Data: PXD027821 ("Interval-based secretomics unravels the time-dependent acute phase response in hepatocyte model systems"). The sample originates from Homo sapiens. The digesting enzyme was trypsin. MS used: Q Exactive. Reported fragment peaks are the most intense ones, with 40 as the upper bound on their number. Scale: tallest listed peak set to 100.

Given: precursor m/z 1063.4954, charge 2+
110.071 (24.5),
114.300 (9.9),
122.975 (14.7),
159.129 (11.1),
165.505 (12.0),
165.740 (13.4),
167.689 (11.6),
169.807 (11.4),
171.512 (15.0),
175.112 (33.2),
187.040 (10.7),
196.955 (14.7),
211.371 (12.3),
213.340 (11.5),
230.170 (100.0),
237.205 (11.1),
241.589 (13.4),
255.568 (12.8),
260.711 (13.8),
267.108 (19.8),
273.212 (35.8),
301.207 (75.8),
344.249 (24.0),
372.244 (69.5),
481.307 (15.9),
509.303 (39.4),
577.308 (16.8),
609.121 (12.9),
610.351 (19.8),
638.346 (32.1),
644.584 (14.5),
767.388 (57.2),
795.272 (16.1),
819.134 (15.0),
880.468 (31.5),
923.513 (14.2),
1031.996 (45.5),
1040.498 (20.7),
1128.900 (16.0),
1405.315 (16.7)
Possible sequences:
1. [TMT6plex]-AAHEEIC[Carbamidomethyl]TTNEGVM[Oxidation]YR, likely, 80%
What each peak is:
110.071 (24.5) Imm-H,
114.300 (9.9) ?,
122.975 (14.7) ?,
159.129 (11.1) ?,
165.505 (12.0) ?,
165.740 (13.4) ?,
167.689 (11.6) ?,
169.807 (11.4) ?,
171.512 (15.0) ?,
175.112 (33.2) ?,
187.040 (10.7) ?,
196.955 (14.7) ?,
211.371 (12.3) ?,
213.340 (11.5) ?,
230.170 (100.0) whole tag,
237.205 (11.1) ?,
241.589 (13.4) ?,
255.568 (12.8) ?,
260.711 (13.8) ?,
267.108 (19.8) internal HE,
273.212 (35.8) a1,
301.207 (75.8) b1,
344.249 (24.0) a2,
372.244 (69.5) b2,
481.307 (15.9) a3,
509.303 (39.4) b3,
577.308 (16.8) y5-CH4SO,
609.121 (12.9) ?,
610.351 (19.8) a4,
638.346 (32.1) b4,
644.584 (14.5) ?,
767.388 (57.2) b5,
795.272 (16.1) ?,
819.134 (15.0) ?,
880.468 (31.5) b6,
923.513 (14.2) ?,
1031.996 (45.5) ?,
1040.498 (20.7) b7,
1128.900 (16.0) ?,
1405.315 (16.7) ?